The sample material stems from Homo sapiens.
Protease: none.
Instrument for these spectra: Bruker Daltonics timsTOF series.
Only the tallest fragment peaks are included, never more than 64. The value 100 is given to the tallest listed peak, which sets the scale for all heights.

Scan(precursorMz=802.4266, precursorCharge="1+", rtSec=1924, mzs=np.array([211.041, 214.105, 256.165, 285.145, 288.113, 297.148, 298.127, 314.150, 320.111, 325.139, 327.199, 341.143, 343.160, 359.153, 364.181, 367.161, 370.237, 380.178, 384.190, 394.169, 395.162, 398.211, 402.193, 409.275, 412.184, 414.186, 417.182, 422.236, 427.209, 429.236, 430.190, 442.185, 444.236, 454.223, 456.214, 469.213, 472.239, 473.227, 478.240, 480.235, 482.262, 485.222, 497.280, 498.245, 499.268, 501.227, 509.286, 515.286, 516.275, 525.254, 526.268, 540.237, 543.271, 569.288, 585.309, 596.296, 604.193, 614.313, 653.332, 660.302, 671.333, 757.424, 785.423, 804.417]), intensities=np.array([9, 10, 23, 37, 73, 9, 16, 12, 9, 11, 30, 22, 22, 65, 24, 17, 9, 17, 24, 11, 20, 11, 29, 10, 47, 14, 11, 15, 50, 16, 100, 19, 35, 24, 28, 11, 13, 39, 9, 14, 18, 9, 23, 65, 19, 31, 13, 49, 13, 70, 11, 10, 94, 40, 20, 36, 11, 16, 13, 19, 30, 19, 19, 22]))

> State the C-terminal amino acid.
L/I, leucine or isoleucine.

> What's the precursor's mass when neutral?
Computed: 801.419 Da. Method: (m/z − 1.00728) × 1.

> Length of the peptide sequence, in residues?
It contains 9 residues.

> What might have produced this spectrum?
SEAAALAGL (0.99)

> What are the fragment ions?
- 256.165: int(AAL)
- 288.113: b3
- 327.199: int(AAAL)
- 341.143: b4-H2O
- 343.160: int(EAAA)
- 359.153: b4
- 402.193: a5
- 412.184: b5-H2O
- 430.190: b5
- 515.286: a6
- 525.254: b6-H2O
- 543.271: b6
- 596.296: b7-H2O
- 614.313: b7
- 653.332: b8-H2O
- 671.333: b8